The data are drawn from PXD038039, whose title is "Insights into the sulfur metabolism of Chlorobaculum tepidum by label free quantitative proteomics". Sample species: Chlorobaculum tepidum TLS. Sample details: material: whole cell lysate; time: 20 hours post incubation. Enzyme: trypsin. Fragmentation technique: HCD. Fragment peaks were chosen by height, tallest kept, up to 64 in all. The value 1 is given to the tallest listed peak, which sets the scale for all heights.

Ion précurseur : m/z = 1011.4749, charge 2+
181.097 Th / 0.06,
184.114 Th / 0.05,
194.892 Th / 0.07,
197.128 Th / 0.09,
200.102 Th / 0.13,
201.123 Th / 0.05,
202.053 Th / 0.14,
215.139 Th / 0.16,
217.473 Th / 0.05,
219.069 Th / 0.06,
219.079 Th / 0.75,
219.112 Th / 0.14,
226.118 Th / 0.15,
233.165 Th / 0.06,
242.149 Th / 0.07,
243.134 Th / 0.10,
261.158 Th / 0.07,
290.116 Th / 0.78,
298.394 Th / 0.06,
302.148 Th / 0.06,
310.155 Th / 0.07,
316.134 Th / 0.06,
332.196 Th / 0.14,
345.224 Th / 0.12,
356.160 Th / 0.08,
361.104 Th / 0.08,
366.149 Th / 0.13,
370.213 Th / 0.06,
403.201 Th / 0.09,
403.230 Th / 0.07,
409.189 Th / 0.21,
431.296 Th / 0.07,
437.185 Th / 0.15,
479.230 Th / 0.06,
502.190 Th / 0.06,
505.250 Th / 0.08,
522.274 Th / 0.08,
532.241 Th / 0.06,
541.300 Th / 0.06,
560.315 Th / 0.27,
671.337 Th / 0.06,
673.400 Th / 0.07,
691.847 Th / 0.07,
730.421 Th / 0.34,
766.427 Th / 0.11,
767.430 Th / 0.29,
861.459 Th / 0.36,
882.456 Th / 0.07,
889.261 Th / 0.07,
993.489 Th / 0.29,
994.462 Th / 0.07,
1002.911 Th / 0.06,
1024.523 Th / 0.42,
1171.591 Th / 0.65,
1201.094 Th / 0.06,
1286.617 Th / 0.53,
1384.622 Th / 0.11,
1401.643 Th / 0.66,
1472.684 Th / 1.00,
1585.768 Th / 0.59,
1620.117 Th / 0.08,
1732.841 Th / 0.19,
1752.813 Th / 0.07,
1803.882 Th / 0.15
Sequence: AM[Oxidation]AFLADDFYMGLSQAVR [confident, 99%]
Mods: oxidation on M2; Molecular formula: C90H136N22O27S2; Theoretical neutral mass: 2020.9387 Da; Precursor error: -1.7 ppm; Share of listed intensity explained: 73%; Backbone bonds with an ion: 13 of 17; Organism: Chlorobaculum tepidum; Precursor neutral mass: 2020.935 Da; Stretches of unproven order: A1-M2, S14-Q15, A16-R18
Assigned peaks:
345.22	y3
560.32	y5
673.40	y6
730.42	y7
861.46	y8
1024.52	y9
1171.59	y10
1286.62	y11
1401.64	y12
1472.68	y13
1585.77	y14
1732.84	y15
1803.88	y16
219.08	b2
290.12	b3
437.19	b4
1384.62	y12-NH3
226.12	b3-CH4SO
409.19	a4
200.10	internal-QA
201.12	internal-LS
219.11	internal-AF
233.17	internal-FL-CO
261.16	internal-FL
332.20	internal-AFL
366.15	internal-M[Oxidation]AF
403.23	internal-AFLA
479.23	internal-M[Oxidation]AFL